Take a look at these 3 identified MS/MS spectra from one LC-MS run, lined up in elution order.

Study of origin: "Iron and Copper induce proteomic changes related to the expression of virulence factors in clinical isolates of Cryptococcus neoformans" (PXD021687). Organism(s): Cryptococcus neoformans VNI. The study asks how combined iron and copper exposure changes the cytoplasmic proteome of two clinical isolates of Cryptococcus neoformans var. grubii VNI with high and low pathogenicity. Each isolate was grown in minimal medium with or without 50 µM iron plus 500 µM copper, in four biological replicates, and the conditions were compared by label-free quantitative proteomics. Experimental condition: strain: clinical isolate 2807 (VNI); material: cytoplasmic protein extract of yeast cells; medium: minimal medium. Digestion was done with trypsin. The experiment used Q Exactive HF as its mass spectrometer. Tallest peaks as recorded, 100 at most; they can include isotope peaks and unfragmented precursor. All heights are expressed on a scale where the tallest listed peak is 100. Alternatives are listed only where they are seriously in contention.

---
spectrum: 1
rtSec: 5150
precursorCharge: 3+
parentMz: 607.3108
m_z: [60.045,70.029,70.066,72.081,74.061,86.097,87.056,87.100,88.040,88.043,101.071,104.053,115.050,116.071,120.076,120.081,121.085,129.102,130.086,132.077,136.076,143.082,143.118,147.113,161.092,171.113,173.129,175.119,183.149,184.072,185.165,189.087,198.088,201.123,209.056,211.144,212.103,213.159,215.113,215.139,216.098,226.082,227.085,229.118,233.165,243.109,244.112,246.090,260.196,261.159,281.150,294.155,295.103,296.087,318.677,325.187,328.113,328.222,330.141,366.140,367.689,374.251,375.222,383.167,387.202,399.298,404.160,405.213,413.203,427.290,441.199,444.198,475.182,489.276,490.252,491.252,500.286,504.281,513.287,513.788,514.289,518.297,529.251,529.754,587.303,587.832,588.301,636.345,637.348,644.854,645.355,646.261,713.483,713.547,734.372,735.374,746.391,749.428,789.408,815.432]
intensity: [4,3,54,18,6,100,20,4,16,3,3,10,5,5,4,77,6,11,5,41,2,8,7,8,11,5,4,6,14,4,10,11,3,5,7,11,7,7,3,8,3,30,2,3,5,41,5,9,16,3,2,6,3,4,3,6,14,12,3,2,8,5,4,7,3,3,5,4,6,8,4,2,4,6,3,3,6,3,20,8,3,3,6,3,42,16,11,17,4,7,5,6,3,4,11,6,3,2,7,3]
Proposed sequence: NQSAMNPLNTIFDAKR (0.99)
Identified fragments:
60.045: immonium S
70.066: immonium P
74.061: immonium T
86.097: immonium L/I
87.056: a1+
87.100: immonium L/I isotope
88.040: immonium D
101.071: immonium Q
104.053: immonium M
120.081: immonium F
121.085: immonium F isotope
175.119: y1+
183.149: int PL-CO
198.088: int QS-H2O
211.144: int PL
212.103: int NP
215.113: a2+
215.139: int TI
216.098: int QS
226.082: b2-NH3+
227.085: b2-NH3+ isotope
233.165: int IF-CO
243.109: b2+
244.112: b2+ isotope
246.090: int MN
261.159: int IF
318.677: y5++
325.187: int NPL
330.141: b3+
374.251: y3+
375.222: y6++
383.167: b4-H2O+
404.160: int SAMN
489.276: y4+
587.832: y10++
636.345: y5+
637.348: y5+ isotope
644.854: y11++
645.355: y11++ isotope
646.261: b6+
749.428: y6+
789.408: y14++

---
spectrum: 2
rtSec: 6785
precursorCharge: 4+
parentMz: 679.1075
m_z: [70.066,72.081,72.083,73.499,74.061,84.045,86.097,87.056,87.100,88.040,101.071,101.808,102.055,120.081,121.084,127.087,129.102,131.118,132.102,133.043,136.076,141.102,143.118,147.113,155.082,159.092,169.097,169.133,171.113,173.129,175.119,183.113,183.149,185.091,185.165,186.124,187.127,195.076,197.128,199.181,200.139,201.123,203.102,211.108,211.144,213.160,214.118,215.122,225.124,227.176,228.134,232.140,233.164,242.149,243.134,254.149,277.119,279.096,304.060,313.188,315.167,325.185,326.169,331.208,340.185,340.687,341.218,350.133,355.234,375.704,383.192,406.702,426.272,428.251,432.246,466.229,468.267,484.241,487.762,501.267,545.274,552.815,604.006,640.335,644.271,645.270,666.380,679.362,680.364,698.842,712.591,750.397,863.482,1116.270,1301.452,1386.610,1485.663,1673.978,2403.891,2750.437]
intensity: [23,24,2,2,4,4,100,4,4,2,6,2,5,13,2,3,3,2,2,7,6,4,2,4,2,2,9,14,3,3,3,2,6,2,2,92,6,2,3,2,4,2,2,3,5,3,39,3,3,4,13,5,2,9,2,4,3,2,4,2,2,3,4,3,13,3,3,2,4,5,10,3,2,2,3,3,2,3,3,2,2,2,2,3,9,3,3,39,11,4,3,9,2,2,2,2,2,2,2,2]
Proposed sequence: NVPGVETC[+57.0215]PVESLNLLQLAPGGHVGR (0.90)
Identified fragments:
70.066: immonium P
72.081: immonium V
74.061: immonium T
84.045: immonium E-H2O
86.097: immonium L/I
87.056: a1+
87.100: immonium L/I isotope
101.071: immonium Q
102.055: immonium E
127.087: int PG-CO
133.043: immonium C(cam)
141.102: int AP-CO
155.082: int PG
169.097: int AP
169.133: int VP-CO
173.129: int SL-CO
175.119: y1+
183.113: int SL-H2O
186.124: a2+
187.127: a2+ isotope
197.128: int VP
199.181: int LL-CO
200.139: int LN-CO
201.123: int SL
214.118: b2+
215.122: b2+ isotope
227.176: int LL
228.134: int LN
232.140: y2+
242.149: int LQ
254.149: int VPG
313.188: int QLA
315.167: int SLN
326.169: int PVE
331.208: y3+
340.185: y7++
340.687: y7++ isotope
341.218: int LNL
355.234: int LLQ
375.704: y8++
383.192: int PGVE
426.272: int LQLA
428.251: int SLNL
432.246: y9++
468.267: y4+
484.241: int PGVET
487.762: y10-NH3++
552.815: y11++
644.271: int PGVETC[+57.0215]
645.270: int PGVETC[+57.0215] isotope
666.380: y13++
750.397: y8+
863.482: y9+

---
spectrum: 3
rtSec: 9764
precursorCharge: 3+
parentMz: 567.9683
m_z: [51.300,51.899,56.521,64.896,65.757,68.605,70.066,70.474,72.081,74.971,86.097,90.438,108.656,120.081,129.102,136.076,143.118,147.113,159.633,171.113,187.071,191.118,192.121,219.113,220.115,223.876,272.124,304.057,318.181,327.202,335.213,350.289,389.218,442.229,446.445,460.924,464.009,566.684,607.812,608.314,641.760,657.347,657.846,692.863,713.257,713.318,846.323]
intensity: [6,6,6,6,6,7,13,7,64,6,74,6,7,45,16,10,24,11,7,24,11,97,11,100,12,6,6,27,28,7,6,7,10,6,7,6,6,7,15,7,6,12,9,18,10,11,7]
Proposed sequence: AFVAVGDFDGHVGLGIK (0.90)
Identified fragments:
72.081: immonium V
86.097: immonium L/I
120.081: immonium F
129.102: y1-H2O+
143.118: int VA-CO
147.113: y1+
171.113: int VA
191.118: a2+
192.121: a2+ isotope
219.113: b2+
220.115: b2+ isotope
272.124: int VGD
318.181: b3+
327.202: int VAVG
389.218: b4+
607.812: y12++
608.314: y12++ isotope
657.347: y13++
657.846: y13++ isotope
692.863: y14++